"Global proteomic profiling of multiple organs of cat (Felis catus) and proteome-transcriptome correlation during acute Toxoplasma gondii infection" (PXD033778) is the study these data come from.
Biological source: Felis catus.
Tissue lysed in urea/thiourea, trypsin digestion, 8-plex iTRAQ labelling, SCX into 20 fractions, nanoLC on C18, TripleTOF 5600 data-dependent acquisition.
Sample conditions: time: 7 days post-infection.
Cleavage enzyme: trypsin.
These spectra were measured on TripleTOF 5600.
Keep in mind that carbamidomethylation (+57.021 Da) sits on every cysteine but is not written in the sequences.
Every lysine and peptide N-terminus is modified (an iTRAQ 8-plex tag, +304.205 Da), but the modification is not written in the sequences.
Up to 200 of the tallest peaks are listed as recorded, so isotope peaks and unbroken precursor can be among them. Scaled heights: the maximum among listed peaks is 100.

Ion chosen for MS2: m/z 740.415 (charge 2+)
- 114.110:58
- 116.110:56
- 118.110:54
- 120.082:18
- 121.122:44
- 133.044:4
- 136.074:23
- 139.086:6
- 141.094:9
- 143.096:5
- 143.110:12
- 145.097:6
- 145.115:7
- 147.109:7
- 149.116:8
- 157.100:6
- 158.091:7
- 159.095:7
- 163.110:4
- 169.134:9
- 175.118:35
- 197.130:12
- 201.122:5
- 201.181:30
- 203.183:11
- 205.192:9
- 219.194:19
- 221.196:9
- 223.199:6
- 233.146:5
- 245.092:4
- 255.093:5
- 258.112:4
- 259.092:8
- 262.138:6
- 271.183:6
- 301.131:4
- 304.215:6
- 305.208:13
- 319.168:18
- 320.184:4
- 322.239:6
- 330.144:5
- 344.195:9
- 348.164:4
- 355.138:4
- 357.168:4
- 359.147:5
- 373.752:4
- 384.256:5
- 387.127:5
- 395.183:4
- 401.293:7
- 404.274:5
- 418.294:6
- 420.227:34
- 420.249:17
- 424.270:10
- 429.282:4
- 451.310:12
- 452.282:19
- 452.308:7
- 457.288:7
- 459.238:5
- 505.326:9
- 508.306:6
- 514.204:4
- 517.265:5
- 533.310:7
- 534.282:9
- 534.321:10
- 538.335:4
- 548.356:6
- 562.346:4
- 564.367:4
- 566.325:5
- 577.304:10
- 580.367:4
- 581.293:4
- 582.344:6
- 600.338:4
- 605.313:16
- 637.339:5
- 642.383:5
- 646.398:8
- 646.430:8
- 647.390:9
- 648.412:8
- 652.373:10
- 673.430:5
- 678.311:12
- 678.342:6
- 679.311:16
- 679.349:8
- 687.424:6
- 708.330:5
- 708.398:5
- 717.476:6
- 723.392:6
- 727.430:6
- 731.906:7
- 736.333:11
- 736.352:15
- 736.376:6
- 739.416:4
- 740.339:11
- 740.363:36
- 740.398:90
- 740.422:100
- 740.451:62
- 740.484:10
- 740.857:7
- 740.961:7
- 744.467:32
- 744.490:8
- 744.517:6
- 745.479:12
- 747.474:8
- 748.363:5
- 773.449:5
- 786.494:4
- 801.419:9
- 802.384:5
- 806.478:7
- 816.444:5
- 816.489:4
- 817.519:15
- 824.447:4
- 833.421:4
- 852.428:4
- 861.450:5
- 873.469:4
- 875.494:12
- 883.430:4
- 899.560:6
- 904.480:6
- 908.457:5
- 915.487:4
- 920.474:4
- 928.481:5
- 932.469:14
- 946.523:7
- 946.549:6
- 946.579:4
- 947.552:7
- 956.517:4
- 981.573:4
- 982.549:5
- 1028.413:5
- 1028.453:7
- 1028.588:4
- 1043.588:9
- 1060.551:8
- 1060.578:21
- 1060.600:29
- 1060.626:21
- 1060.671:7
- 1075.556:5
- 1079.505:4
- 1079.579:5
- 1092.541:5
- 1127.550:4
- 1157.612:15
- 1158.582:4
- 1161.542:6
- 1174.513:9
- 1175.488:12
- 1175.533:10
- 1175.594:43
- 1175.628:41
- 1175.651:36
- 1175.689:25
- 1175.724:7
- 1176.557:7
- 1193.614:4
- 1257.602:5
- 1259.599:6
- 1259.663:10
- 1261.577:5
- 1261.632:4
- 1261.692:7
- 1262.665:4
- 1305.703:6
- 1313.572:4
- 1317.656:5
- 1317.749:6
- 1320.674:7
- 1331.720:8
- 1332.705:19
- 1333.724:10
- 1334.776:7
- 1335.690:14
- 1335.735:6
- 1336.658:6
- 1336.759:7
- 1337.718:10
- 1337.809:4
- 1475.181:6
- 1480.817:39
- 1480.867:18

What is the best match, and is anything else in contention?
DNAMPVFLLR
Confidence: near certain, 99%

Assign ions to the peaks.
| m/z | ion |
|---|---|
| 175.118 | y1 |
| 401.293 | y3 |
| 548.356 | y4 |
| 744.467 | y6 |
| 875.494 | y7 |
| 946.549 | y8 |
| 1060.600 | y9 |
| 534.282 | b2 |
| 605.313 | b3 |
| 736.352 | b4 |
| 833.421 | b5 |
| 932.469 | b6 |
| 1305.703 | b9 |
| 158.091 | y1-NH3 |
| 384.256 | y3-NH3 |
| 1043.588 | y9-NH3 |
| 1175.594 | b8-NH3 |
| 904.480 | a6 |
| 731.906 | prec-NH3²⁺ |
| 114.110 | reporter |
| 116.110 | reporter |
| 118.110 | reporter |
| 121.122 | reporter |
| 947.552 | y8 isotope |

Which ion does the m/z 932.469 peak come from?
The peak at m/z 932.469 is assigned to b6, which represents the first 6 residues (DNAMPV), charge 1+.

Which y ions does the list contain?
y1, y3, y4, y6, y7, y8 and y9.